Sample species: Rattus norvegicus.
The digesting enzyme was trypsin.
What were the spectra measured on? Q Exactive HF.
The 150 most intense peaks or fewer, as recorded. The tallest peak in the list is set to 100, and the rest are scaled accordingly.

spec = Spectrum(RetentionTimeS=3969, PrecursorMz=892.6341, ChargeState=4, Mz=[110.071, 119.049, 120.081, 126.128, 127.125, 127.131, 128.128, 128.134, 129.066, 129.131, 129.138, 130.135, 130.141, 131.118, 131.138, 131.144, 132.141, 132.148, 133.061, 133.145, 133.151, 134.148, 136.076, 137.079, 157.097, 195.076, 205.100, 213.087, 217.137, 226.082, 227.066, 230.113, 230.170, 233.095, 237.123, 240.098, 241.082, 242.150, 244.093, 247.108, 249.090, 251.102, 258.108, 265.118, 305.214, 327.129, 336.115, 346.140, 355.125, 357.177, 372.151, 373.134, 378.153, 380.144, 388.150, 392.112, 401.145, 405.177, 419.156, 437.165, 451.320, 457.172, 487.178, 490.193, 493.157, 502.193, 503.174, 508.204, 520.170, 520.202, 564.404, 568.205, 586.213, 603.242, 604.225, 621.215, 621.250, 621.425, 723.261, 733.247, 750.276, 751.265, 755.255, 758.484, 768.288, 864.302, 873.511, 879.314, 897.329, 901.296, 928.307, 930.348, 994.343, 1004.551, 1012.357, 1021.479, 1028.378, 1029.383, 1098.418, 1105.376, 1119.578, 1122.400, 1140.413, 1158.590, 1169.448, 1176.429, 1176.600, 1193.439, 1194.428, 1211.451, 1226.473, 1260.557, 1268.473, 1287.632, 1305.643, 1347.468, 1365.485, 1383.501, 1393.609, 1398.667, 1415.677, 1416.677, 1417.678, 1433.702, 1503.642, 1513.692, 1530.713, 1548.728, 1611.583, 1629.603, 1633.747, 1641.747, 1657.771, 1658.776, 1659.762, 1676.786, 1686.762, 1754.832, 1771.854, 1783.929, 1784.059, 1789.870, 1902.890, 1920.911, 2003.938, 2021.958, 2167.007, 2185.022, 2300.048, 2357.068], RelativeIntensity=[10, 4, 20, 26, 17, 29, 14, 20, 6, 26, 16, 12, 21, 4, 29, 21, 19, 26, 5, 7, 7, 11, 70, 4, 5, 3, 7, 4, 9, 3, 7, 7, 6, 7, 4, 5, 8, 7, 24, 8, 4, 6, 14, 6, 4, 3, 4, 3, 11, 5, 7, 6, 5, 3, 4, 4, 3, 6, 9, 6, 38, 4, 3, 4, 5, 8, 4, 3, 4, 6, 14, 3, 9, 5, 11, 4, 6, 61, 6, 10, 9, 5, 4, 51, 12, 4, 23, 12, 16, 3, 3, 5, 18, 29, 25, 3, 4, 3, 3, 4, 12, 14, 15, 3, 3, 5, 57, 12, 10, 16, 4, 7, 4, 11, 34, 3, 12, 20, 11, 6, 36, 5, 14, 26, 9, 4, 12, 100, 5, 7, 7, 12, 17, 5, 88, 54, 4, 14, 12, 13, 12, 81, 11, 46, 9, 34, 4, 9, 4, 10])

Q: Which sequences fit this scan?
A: QEFDTM[+15.9949]EDQAGDYTMLQDQEGDMDHGLK[+304.2071], probability 99%

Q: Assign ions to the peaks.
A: 1548.728 is y(11), 1659.762 is y(12)-NH3, 1789.870 is y(13), 136.076 is imm Y, 621.425 is y(3), 1176.600 is y(8), 1676.786 is y(12), 758.484 is y(4), 1920.911 is y(14), 451.320 is y(1), 1415.677 is y(10)-H2O, 2021.958 is y(15), 1305.643 is y(9), 131.138 is reporter ion, 127.131 is reporter ion, 1004.551 is y(6), 129.131 is reporter ion, 132.148 is reporter ion, 1433.702 is y(10), 126.128 is reporter ion, 1012.357 is b(8), 244.093 is internal DQ, 873.511 is y(5), 130.141 is reporter ion, 131.144 is reporter ion, 120.081 is imm F, 1383.501 is b(12), 128.134 is reporter ion, 132.141 is reporter ion, 994.343 is b(8)-H2O, 127.125 is reporter ion, 897.329 is b(7), 1211.451 is b(10), 129.138 is reporter ion, 1140.413 is b(9), 1122.400 is b(9)-H2O, 564.404 is y(2), 128.128 is reporter ion, 258.108 is b(2), 1530.713 is y(11)-H2O, 130.135 is reporter ion, 879.314 is b(7)-H2O, 1771.854 is y(13)-H2O, 1193.439 is b(10)-H2O, 768.288 is b(6), 1119.578 is y(7), 1365.485 is b(12)-H2O, 355.125 is internal EDQ-H2O, 1287.632 is y(9)-H2O, 604.225 is b(5)-NH3, 1902.890 is y(14)-H2O, 134.148 is reporter ion, 1194.428 is b(10)-NH3, 2357.068 is y(18), 110.071 is imm H, 750.276 is b(6)-H2O, 2003.938 is y(15)-H2O, 2185.022 is y(16), 247.108 is internal YT-H2O, 502.193 is b(4)-H2O, 241.082 is b(2)-NH3, 230.113 is a(2), 205.100 is internal TM-CO, 133.145 is reporter ion, 242.150 is internal LQ, 133.151 is reporter ion, 233.095 is internal TM, 1629.603 is b(14)-H2O, 372.151 is internal QDQ, 621.250 is b(5), 373.134 is internal EDQ, 129.066 is internal AG, 520.202 is b(4), 405.177 is b(3), 265.118 is internal YT, 437.165 is internal GDYT, 603.242 is b(5)-H2O, 1416.677 is y(10)-H2O 13C, 240.098 is b(2)-H2O, 493.157 is internal DTM[+15.9949]E, 751.265 is b(6)-NH3, 357.177 is internal LQD, 1268.473 is b(11), 388.150 is b(3)-NH3, 2300.048 is y(17), 392.112 is internal M[+15.9949]ED, 2167.007 is y(16)-H2O, 305.214 is cleaved tag, 503.174 is b(4)-NH3, 237.123 is internal YT-CO, 249.090 is internal TM[+15.9949], 137.079 is imm Y 13C, 520.170 is internal M[+15.9949]EDQ, 380.144 is internal DYT, 1158.590 is y(8)-H2O

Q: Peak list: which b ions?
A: b2, b3, b4, b5, b6, b7, b8, b9, b10, b11 and b12.

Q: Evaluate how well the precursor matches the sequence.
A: The calculated value is m/z 892.6344, and the resulting error is -0.3 ppm.

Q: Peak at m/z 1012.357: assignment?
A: Ion: b(8). m/z: 1012.357. Corresponds to the first 8 residues (QEFDTMED), charge 1+.